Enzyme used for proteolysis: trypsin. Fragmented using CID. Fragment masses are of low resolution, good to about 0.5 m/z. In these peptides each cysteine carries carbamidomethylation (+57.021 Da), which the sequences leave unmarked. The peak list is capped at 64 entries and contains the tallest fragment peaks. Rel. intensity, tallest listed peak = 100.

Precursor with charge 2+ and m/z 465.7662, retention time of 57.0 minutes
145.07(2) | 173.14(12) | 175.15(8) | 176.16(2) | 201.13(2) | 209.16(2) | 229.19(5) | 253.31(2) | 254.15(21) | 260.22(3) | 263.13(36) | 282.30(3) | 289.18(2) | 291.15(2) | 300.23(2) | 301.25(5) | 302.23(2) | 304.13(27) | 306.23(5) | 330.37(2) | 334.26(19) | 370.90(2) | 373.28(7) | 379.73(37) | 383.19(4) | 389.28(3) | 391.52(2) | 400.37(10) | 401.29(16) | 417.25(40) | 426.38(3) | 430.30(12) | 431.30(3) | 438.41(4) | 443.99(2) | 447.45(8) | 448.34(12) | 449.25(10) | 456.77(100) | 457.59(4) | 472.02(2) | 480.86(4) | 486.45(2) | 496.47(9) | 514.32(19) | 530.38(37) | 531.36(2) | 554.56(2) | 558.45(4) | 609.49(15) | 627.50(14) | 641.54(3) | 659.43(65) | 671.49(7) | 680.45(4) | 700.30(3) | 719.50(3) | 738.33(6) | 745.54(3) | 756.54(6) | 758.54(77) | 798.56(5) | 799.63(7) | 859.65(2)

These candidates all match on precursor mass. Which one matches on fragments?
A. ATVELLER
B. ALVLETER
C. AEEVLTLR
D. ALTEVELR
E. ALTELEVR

Option A. b and y ions with a match: 15 for A, 7 for B, 8 for C, 7 for D and 5 for E.

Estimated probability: 0.99
Assigned peaks: 145.07 is a2+; 173.14 is b2+; 175.15 is y1+; 254.15 is b3-H2O+; 304.13 is y2+; 330.37 is y5++; 373.28 is a4+; 379.73 is y6++; 383.19 is b4-H2O+; 401.29 is b4+; 417.25 is y3+; 430.30 is y7++; 456.77 is precursor-H2O++; 496.47 is b5-H2O+; 514.32 is b5+; 530.38 is y4+; 531.36 is y4+ M+1; 609.49 is b6-H2O+; 627.50 is b6+; 659.43 is y5+; 756.54 is b7+; 758.54 is y6+